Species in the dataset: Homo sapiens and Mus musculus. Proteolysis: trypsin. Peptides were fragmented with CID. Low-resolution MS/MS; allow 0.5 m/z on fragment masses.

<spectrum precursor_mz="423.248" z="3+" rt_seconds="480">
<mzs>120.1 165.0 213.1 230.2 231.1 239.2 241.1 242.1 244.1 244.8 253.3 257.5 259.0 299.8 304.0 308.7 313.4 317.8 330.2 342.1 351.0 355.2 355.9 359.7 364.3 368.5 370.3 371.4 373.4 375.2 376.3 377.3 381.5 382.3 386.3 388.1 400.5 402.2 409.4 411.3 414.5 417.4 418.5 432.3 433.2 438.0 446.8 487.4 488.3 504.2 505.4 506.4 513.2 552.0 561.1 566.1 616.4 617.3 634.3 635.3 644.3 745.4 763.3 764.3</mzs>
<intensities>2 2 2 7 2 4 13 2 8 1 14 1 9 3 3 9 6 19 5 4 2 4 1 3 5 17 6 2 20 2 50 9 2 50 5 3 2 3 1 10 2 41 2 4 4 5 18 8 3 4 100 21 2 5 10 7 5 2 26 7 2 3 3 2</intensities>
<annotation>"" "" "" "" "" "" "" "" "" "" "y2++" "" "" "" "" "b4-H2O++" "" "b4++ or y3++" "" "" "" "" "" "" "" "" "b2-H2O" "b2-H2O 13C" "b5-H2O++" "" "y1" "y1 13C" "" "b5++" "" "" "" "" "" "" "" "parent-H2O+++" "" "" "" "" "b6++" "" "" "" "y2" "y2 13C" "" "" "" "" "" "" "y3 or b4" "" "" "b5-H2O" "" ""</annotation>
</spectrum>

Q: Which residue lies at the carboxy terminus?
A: Lysine [K].

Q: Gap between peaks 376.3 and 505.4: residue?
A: The spacing of 129.1 matches glutamate (E), whose residue mass is 129.0.

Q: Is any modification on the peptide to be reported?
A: Yes. Mods: a TMT 6/10/11-plex tag on the N-terminus and a TMT 6/10/11-plex tag on K7.

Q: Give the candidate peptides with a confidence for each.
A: (+229.16)-TGVFEEK(+229.16)
Posterior probability: 95%
Also possible: nothing close

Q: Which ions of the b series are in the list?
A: b5 and b6.